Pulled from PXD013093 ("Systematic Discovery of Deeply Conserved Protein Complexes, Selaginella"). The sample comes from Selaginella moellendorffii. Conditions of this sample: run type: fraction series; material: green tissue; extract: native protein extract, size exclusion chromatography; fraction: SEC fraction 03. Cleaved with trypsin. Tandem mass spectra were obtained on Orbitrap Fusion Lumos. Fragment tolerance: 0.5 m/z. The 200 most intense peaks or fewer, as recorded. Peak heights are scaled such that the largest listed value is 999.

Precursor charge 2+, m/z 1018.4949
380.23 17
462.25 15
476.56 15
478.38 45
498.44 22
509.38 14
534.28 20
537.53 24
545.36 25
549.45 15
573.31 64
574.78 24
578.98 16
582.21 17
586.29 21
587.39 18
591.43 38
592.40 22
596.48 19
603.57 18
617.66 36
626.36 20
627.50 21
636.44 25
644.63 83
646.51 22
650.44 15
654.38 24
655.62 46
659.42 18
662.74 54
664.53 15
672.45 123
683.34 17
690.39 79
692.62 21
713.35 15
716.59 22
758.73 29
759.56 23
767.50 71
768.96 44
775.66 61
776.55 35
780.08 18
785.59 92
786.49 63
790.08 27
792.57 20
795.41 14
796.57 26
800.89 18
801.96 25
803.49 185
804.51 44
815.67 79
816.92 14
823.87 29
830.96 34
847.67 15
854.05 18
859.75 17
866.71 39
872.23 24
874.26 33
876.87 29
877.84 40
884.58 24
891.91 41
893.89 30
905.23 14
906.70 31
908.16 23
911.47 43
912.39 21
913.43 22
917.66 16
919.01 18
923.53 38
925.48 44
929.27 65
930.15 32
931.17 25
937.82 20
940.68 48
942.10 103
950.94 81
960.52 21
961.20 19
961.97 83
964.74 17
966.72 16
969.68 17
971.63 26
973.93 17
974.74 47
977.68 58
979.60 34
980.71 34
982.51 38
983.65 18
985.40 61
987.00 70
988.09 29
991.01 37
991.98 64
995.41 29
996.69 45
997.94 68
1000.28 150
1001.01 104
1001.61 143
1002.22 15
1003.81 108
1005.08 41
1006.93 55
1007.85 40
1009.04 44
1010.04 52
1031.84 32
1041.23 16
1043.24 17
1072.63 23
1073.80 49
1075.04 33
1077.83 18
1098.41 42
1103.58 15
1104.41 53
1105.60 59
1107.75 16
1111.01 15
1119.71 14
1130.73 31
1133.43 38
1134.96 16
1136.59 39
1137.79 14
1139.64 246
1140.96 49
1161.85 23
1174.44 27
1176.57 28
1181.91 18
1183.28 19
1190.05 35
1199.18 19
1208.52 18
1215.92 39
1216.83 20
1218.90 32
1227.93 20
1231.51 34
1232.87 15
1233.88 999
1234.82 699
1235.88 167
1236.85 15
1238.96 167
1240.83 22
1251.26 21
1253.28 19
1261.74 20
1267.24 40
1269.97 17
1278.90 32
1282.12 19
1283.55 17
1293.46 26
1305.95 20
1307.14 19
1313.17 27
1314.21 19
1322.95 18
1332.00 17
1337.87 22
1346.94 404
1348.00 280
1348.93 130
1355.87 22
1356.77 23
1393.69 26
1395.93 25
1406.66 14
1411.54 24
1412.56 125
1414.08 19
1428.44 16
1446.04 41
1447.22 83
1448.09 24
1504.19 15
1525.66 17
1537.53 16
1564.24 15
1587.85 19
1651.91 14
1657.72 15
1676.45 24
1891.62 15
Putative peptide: SW[Dioxidation]GDLVLPDGSTNTEALTK
Posterior probability: 85%
Formula: C87H138N22O34
Calculated mass: 2034.9746 Da
Share of listed intensity explained: 33%
Source protein: EF-hand domain-containing protein (SELMODRAFT_42349, D8TB34)
Taxon: Selaginella moellendorffii
Observed mass: 2034.975 Da
Ions assigned: 478.38 (b4); 573.31 (b5-H2O); 591.43 (b5); 644.63 (y6-H2O); 672.45 (b6-H2O); 690.39 (b6); 785.59 (b7-H2O); 803.49 (b7); 804.51 (b7 iso1); 1072.63 (b10); 1136.59 (y11); 1233.88 (y12); 1234.82 (y12 iso1); 1346.94 (y13); 1348.00 (y13 iso1); 1356.77 (b13-H2O)